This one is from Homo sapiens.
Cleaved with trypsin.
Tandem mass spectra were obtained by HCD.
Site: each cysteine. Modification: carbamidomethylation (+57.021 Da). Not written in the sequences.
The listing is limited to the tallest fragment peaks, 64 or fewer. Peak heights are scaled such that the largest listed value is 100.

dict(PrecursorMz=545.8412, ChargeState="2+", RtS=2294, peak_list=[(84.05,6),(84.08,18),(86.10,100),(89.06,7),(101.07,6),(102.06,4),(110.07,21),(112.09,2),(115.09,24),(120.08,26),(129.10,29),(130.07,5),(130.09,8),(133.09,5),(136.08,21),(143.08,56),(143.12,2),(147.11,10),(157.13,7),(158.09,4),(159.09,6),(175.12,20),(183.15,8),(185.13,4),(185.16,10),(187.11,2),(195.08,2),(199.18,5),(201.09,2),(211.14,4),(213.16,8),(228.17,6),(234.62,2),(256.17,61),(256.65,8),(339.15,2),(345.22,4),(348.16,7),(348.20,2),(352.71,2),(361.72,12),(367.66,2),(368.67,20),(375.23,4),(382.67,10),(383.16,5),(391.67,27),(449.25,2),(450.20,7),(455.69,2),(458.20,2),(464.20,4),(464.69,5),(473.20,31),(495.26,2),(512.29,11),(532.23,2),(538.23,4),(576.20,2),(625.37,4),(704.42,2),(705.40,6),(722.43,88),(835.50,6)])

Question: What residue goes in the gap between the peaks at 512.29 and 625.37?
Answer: The match is leucine or isoleucine (L/I): gap 113.08, residue mass 113.08.

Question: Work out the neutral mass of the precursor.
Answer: A neutral mass of 1089.668 Da follows from (m/z − 1.00728) × 2.

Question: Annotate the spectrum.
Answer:
175.12 → y1 +R
375.23 → y3 +TV
512.29 → y4 +H
256.65 → y4²⁺
625.37 → y5 +L
722.43 → y6 +P
361.72 → y6²⁺
143.08 → b1 +(+43.01)-V
256.17 → b2 +L
158.09 → y1-NH3
495.26 → y4-NH3
704.42 → y6-H2O
705.40 → y6-NH3
352.71 → y6-H2O²⁺
115.09 → a1
228.17 → a2
183.15 → internal IP-CO
211.14 → internal IP
348.20 → internal PLH
449.25 → internal PLHT
86.10 → imm. L/I
110.07 → imm. H
112.09 → imm. R-NH3

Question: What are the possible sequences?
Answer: (+43.01)-VLIPLHTVR
Certainty: almost certain, 99%